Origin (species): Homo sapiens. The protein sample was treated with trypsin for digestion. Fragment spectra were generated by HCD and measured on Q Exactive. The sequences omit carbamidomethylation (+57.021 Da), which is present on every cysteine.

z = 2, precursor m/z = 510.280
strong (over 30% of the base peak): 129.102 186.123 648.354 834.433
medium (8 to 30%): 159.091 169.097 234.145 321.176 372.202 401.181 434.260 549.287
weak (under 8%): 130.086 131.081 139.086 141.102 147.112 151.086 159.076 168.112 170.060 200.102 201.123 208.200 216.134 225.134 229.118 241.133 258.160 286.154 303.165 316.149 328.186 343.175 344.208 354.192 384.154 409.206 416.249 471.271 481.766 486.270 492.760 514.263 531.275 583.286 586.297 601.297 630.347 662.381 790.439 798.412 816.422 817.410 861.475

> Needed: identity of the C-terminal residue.
Lysine (K)

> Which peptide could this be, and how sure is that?
- GKWVDLSSK (confident, 99%)

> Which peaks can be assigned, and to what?
129.102,y1-H2O
130.086,y1-NH3
147.112,y1
159.091,immonium W
168.112,b2-H2O
169.097,b2-NH3
186.123,b2
201.123,internal LS
216.134,y2-H2O
229.118,internal DL
234.145,y2
258.160,internal WV-CO
286.154,internal WV
303.165,y3-H2O
316.149,internal DLS
321.176,y3
328.186,internal VDL
344.208,a3
354.192,b3-H2O
372.202,b3
401.181,internal WVD
409.206,y7-NH3 2+
416.249,y4-H2O
434.260,y4
471.271,b4
481.766,y8 2+
514.263,internal WVDL
531.275,y5-H2O
549.287,y5
586.297,b5
630.347,y6-H2O
648.354,y6
816.422,y7-H2O
817.410,y7-NH3
834.433,y7